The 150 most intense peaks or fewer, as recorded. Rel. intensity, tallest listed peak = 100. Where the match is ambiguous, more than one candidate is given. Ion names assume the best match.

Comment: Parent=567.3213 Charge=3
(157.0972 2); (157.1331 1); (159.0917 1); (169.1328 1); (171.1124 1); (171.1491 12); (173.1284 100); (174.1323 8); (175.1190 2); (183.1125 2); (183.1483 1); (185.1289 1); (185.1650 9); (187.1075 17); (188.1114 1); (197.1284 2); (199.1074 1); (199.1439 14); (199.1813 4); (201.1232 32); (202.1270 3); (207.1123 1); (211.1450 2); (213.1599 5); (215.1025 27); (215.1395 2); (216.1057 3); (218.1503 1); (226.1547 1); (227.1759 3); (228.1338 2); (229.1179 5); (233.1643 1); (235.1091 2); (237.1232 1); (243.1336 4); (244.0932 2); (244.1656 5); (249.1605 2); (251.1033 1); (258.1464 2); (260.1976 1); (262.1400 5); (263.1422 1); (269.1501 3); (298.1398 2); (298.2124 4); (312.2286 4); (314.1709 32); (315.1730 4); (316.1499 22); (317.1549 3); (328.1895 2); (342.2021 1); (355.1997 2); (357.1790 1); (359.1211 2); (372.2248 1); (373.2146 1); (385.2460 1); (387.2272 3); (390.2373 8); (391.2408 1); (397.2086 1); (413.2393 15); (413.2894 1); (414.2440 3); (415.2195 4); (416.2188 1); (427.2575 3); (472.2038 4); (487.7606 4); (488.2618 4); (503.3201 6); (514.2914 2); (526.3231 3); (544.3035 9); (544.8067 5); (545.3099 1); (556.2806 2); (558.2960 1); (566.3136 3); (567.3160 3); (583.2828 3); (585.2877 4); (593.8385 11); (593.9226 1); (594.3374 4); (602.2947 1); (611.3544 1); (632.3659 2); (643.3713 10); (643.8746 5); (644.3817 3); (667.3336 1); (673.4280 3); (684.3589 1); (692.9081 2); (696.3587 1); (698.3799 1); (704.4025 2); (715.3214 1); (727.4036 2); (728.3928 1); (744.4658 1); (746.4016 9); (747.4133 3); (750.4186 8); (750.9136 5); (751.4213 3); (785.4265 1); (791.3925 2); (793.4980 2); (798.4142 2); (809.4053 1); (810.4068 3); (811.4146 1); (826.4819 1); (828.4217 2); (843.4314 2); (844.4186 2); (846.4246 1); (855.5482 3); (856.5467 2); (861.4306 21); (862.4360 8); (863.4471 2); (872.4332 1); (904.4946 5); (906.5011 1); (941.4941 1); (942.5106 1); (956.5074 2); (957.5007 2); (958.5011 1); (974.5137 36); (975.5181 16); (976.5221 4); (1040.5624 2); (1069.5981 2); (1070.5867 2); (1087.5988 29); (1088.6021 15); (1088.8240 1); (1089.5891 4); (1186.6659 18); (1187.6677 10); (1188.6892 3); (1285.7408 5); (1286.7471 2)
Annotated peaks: 171.15 (internal-VV-28), 173.13 (a2), 174.13 (a2 isotope), 183.11 (b2-18), 185.17 (internal-VI-28), 187.11 (y3-17^2+), 199.14 (internal-VV), 199.18 (internal-IL-28), 201.12 (b2), 202.13 (b2 isotope), 213.16 (internal-VI), 215.10 (internal-DV), 215.14 (internal-EI-28), 216.11 (internal-DV isotope), 227.18 (internal-IL), 229.12 (internal-LD), 243.13 (internal-EI), 244.09 (internal-NE), 262.14 (y2), 263.14 (y2 isotope), 298.14 (b3-18), 298.21 (internal-VVV), 312.23 (internal-VVI), 314.17 (internal-DVV), 315.17 (internal-DVV isotope), 316.15 (b3), 317.15 (b3 isotope), 328.19 (internal-LDV), 342.20 (internal-ILD), 357.18 (internal-NEI), 359.12 (internal-DNE), 372.22 (y3-18), 390.24 (y3), 391.24 (y3 isotope), 397.21 (b4-18), 413.24 (internal-DVVV), 414.24 (internal-DVVV isotope), 415.22 (b4), 416.22 (b4 isotope), 427.26 (internal-LDVV), 472.20 (internal-LDNE), 487.76 (y8^2+), 488.26 (y8^2+ isotope), 503.32 (y4), 514.29 (b5), 544.30 (y9^2+), 544.81 (y9^2+ isotope), 545.31 (y9^2+ 2nd isotope), 593.84 (y10^2+), 594.34 (y10^2+ isotope), 632.37 (y5), 643.37 (y11^2+), 643.87 (y11^2+ isotope), 644.38 (y11^2+ 2nd isotope), 692.91 (y12^2+), 728.39 (y6-18), 746.40 (y6), 750.42 (y13^2+), 750.91 (y13^2+ isotope), 751.42 (y13^2+ 2nd isotope), 861.43 (y7), 862.44 (y7 isotope), 863.45 (y7 2nd isotope), 956.51 (y8-18), 974.51 (y8), 975.52 (y8 isotope), 976.52 (y8 2nd isotope), 1069.60 (y9-18), 1087.60 (y9), 1088.60 (y9 isotope), 1186.67 (y10), 1187.67 (y10 isotope), 1285.74 (y11), 1286.75 (y11 isotope)
Suggested sequence: SLDVVVILDNEIKDK
Posterior probability: 99%
Elemental formula: C75H130N18O26
Monoisotopic mass: 1698.9404 Da
Backbone bonds with an ion: 12 of 14
Protein match: Phosphotyrosine protein phosphatase I domain-containing protein (aq_635, O66881)
Residues: 75-89
Taxon: Aquifex aeolicus

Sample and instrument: The analysed material came from Aquifex aeolicus. Sample conditions: strain: VF5; material: cells; medium: SME mineral medium with thiosulfate under H2/CO2; time: late exponential phase; extract: total protein extract (5% SDS), S-Trap digestion. The protease here was trypsin. Data were collected with HCD fragmentation on Q Exactive.